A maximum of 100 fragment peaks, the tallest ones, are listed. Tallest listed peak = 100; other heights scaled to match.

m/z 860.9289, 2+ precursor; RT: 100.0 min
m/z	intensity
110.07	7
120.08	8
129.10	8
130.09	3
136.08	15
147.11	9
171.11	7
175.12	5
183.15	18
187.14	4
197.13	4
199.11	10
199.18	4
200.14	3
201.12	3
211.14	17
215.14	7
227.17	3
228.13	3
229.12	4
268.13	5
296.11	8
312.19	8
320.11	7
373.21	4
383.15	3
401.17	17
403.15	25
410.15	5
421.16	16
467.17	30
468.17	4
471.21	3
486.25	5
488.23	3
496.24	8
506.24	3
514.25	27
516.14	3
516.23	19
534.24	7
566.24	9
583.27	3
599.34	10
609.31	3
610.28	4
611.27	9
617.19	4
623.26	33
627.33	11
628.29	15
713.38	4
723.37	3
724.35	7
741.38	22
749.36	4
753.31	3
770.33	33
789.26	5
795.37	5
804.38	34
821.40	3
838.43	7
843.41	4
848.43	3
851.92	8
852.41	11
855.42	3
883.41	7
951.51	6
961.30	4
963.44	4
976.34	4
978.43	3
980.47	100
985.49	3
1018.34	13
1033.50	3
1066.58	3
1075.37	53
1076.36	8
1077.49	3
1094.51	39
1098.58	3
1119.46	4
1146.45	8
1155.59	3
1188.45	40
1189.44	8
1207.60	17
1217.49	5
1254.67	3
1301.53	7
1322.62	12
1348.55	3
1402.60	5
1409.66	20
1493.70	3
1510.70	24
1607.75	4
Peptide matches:
1. LPTSDLNPIFGVGNC(+45.99)K | 0.99
Chemical formula: C75H121N19O23S2
Monoisotopic mass: 1719.8324 Da
Precursor error: +6.3 ppm
Explained intensity: 64%
Bond coverage: 15 of 15
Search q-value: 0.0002
Source protein: Aldehyde oxidase 3 (Aox3, Q5QE80)
Protein's organism: Rattus norvegicus
Precursor neutral mass: 1719.843 Da
Order not fixed by the main ion series: none
Ion assignments:
| m/z | ion |
|---|---|
| 120.08 | F immonium |
| 129.10 | y1-H2O |
| 130.09 | y1-NH3 |
| 147.11 | y1 |
| 171.11 | PT-CO internal |
| 183.15 | a2 |
| 199.11 | PT internal |
| 200.14 | LN-CO internal |
| 201.12 | DL-CO internal |
| 211.14 | b2 |
| 228.13 | LN internal |
| 229.12 | DL internal |
| 296.11 | y2 |
| 312.19 | b3 |
| 401.17 | PTSD internal |
| 410.15 | y3 |
| 467.17 | y4 |
| 496.24 | b5-H2O |
| 514.25 | b5 |
| 566.24 | y5 |
| 599.34 | a6 |
| 623.26 | y6 |
| 627.33 | b6 |
| 628.29 | PTSDLN internal |
| 713.38 | a7 |
| 723.37 | b7-H2O |
| 724.35 | b7-NH3 |
| 741.38 | b7 |
| 753.31 | y7-NH3 |
| 770.33 | y7 |
| 795.37 | y15-H2O++ |
| 804.38 | y15++ |
| 821.40 | b8-NH3 |
| 838.43 | b8 |
| 851.92 | parent-H2O++ |
| 852.41 | parent-NH3++ |
| 883.41 | y8 |
| 951.51 | b9 |
| 963.44 | y9-NH3 |
| 980.47 | y9 |
| 1077.49 | y10-NH3 |
| 1094.51 | y10 |
| 1098.58 | b10 |
| 1207.60 | y11 |
| 1254.67 | b12 |
| 1322.62 | y12 |
| 1409.66 | y13 |
| 1510.70 | y14 |
| 1607.75 | y15 |
Likely interfering peptide: GC(+45.99)ITIIGGGDTATC(+45.99)C(+45.99)AK/2 at m/z 861.35, with b3 320.11, b4 421.16, y4 516.14, b5 534.24, y5 617.19, y10 1018.34, y11 1075.37, y12 1188.45, y13 1301.53

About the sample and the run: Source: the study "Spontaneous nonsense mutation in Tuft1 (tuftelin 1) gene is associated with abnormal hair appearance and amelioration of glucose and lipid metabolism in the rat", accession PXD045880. Organism(s): Rattus norvegicus. Recorded for this sample: strain: BXH6 recombinant inbred; material: liver; genotype: Tuft1 nonsense mutant. Peptides were generated by digestion with trypsin. These are HCD spectra acquired on Orbitrap Exploris 480.